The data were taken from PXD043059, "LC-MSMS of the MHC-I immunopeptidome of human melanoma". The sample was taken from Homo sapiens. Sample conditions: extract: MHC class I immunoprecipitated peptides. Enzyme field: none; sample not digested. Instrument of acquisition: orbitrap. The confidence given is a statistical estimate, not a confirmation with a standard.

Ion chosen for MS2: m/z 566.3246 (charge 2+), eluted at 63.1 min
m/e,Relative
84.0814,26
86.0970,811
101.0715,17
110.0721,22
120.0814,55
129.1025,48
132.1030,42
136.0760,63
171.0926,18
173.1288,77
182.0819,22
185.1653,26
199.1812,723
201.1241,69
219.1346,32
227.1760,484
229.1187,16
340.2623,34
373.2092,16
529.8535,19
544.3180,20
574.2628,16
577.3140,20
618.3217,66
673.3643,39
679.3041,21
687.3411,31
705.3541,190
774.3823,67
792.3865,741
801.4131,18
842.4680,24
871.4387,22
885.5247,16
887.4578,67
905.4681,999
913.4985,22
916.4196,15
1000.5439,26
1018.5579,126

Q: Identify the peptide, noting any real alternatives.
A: ILLSSGRDASL
Confidence: secure, 99%

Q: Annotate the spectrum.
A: 905.4681: y9, 86.0970: imm L/I, 792.3865: y8, 199.1812: a2, 227.1760: b2, 705.3541: y7, 1018.5579: y10, 201.1241: y2-H2O, 774.3823: y8-H2O, 887.4578: y9-H2O, 618.3217: y6, 132.1030: y1, 340.2623: b3, 219.1346: y2, 687.3411: y7-H2O, 1000.5439: b10, 842.4680: b8

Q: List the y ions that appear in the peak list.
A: y1, y2, y6, y7, y8, y9 and y10.

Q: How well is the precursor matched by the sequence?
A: m/z (calc) = 566.3220; error = +4.5 ppm.

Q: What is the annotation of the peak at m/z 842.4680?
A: The ion observed at m/z 842.4680 is b8. It represents the first 8 residues (ILLSSGRD), charge 1+.